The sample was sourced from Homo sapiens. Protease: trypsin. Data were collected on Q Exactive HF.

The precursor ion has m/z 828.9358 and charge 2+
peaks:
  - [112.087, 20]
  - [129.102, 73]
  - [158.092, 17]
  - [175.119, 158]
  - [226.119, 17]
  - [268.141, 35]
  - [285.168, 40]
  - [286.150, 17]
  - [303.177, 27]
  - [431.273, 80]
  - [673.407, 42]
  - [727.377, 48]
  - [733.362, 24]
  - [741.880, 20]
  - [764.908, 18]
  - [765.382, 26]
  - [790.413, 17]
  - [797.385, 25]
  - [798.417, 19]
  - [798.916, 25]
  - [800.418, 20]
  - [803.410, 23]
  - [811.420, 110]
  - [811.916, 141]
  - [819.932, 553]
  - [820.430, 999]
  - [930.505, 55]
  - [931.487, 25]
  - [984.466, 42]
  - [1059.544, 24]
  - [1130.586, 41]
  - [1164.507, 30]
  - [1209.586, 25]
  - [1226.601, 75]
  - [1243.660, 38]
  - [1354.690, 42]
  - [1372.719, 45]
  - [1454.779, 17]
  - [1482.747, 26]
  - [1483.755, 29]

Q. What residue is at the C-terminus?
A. R, that is, arginine.

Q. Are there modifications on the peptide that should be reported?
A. Modifications to report: none.

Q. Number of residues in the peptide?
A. Length: 13 residues.

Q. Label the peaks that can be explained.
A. 175.119: y1 +R; 303.177: y2 +Q; 431.273: y3 +K; 673.407: y5 +LE; 930.505: y7 +QE; 1059.544: y8 +E; 1130.586: y9 +A; 1243.660: y10 +L; 1372.719: y11 +E; 764.908: y12²⁺ +R; 285.168: b2 +QR; 727.377: b6; 984.466: b8 +QE; 1226.601: b10 +LE; 1354.690: b11 +K; 1482.747: b12 +Q; 741.880: b12²⁺; 158.092: y1-NH3; 286.150: y2-NH3; 268.141: b2-NH3; 1209.586: b10-NH3; 733.362: b12-NH3²⁺; 819.932: p-H2O²⁺; 820.430: p-NH3²⁺; 112.087: imm(R-NH3); 1483.755: b12 isotope

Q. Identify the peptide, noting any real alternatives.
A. {"QRELAEQELEKQR": "99%"}

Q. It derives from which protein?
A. Plectin (PLEC, Q15149), residues 1823 to 1835.

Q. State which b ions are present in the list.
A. b2, b6, b8, b10, b11 and b12.

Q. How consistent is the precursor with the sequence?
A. The calculated m/z equals 828.9368; accordingly, the error equals -1.2 ppm.